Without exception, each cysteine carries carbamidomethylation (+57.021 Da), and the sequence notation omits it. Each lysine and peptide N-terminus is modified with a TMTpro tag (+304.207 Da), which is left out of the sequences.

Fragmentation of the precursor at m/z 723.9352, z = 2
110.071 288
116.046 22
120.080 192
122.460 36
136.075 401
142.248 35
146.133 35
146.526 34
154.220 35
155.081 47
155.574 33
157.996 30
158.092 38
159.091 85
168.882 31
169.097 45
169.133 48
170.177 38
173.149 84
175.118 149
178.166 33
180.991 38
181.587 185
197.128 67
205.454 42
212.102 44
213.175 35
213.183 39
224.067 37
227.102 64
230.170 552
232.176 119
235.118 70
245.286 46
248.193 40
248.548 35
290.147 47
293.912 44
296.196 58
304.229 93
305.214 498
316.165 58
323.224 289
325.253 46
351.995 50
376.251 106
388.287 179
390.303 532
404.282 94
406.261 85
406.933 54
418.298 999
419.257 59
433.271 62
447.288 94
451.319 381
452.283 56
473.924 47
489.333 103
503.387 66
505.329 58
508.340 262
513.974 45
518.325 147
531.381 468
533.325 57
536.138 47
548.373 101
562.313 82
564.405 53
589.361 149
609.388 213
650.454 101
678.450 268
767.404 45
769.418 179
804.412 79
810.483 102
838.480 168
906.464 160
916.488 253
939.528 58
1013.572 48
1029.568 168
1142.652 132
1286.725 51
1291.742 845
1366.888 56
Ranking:
- LLFCTGK | moderate
- LIFCTGK | very low
I/L variants: identical fragment masses.
Precursor neutral mass: 1445.856 Da
Identified fragments (top candidate):
* 451.32 = y1
* 508.34 = y2
* 609.39 = y3
* 769.42 = y4
* 916.49 = y5
* 1029.57 = y6
* 418.30 = b1
* 531.38 = b2
* 678.45 = b3
* 838.48 = b4
* 939.53 = b5
* 390.30 = a1
* 503.39 = a2
* 650.45 = a3
* 810.48 = a4
* 120.08 = immonium F
* 305.21 = intact tag

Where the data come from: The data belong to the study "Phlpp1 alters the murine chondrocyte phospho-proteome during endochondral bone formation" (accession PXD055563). Derived from Mus musculus. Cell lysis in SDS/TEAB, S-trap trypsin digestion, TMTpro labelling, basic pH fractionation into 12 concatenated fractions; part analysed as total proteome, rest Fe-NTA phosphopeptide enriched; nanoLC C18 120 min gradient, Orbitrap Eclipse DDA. The peptides come from proteins digested with trypsin.